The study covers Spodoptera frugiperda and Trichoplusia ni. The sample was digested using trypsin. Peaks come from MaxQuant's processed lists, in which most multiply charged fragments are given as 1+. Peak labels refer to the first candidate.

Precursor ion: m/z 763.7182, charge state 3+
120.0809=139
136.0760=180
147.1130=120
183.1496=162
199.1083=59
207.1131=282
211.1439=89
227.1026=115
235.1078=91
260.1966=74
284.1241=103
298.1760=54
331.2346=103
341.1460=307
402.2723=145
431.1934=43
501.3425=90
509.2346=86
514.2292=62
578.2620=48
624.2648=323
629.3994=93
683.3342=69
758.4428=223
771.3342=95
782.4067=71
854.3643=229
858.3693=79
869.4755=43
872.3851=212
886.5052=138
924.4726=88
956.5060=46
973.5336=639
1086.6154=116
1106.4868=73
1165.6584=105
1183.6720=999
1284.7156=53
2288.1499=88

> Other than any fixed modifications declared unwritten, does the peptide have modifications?
No, nothing to report.

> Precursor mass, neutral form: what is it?
A neutral mass of 2288.133 Da follows from (m/z − 1.00728) × 3.

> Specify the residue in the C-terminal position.
Lysine, K.

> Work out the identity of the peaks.
1183.6720 y11, 973.5336 y9, 624.2648 internal PENPAD, 341.1460 internal PEN, 207.1131 a2, 758.4428 y7, 136.0760 Y immonium, 183.1496 internal PL-CO, 402.2723 y4, 120.0809 F immonium, 886.5052 y8, 147.1130 y1, 1086.6154 y10, 227.1026 internal PE, 1165.6584 y11-H2O, 331.2346 y3, 284.1241 internal PAD, 629.3994 y6, 235.1078 b2, 501.3425 y5, 211.1439 internal PL, 509.2346 internal PENPA, 858.3693 b8, 260.1966 y2, 1106.4868 b10, 683.3342 internal PLSQEQ, 199.1083 internal TP, 298.1760 internal PLS, 1284.7156 y12, 956.5060 y9-NH3, 431.1934 internal PADF, 869.4755 y8-NH3

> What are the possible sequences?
{"AYPENPADFTPLSQEQVAAIK": 0.99}

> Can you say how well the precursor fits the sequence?
Theoretical m/z 763.7181; mass error +0.1 ppm.

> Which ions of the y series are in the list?
y1, y2, y3, y4, y5, y6, y7, y8, y9, y10, y11 and y12.